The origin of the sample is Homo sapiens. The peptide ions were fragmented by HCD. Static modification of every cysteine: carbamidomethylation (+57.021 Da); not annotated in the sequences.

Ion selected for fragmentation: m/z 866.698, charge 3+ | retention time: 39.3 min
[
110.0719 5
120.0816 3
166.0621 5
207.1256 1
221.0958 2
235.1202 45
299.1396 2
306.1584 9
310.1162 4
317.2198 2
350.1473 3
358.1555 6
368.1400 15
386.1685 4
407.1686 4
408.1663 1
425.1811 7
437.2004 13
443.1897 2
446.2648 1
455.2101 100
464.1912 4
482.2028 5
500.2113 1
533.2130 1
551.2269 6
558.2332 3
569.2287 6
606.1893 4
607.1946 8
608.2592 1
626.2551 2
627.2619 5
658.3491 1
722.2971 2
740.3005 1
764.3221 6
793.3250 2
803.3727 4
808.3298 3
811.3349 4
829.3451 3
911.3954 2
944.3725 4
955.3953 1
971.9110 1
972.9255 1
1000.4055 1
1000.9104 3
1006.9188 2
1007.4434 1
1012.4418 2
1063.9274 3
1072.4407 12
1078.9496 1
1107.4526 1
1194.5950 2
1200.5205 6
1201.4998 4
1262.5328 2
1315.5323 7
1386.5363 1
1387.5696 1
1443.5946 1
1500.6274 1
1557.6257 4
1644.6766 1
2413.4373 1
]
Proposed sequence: GSGPSGGSGGGAN[Deamidated]GTSFSYTFHGDPHAM
Chance of being right: 98%
PTMs: deamidation on N13
Molecular formula: C109H152N32O41S
Monoisotopic mass: 2597.0513 Da
Matched intensity: 71%
Organism: Homo sapiens
Precursor neutral mass: 2597.072 Da
Fragment annotation:
| m/z | ion |
|---|---|
| 221.0958 | y2 |
| 358.1555 | y3 |
| 455.2101 | y4 |
| 627.2619 | y6 |
| 764.3221 | y7 |
| 911.3954 | y8 |
| 1012.4418 | y9 |
| 1262.5328 | y11 |
| 299.1396 | b4 |
| 386.1685 | b5 |
| 443.1897 | b6 |
| 500.2113 | b7 |
| 829.3451 | b12 |
| 944.3725 | b13 |
| 1072.4407 | b24^2 |
| 437.2004 | y4-18 |
| 425.1811 | b6-18 |
| 482.2028 | b7-18 |
| 569.2287 | b8-18 |
| 626.2551 | b9-18 |
| 740.3005 | b11-18 |
| 811.3349 | b12-18 |
| 1063.9274 | b24-17^2 |
| 207.1256 | int. PH-28 |
| 235.1202 | int. PH |
| 306.1584 | int. PHA |
| 310.1162 | int. HGD |
| 350.1473 | int. DPH |
| 407.1686 | int. HGDP |
| 110.0719 | Imm-H |
| 120.0816 | Imm-F |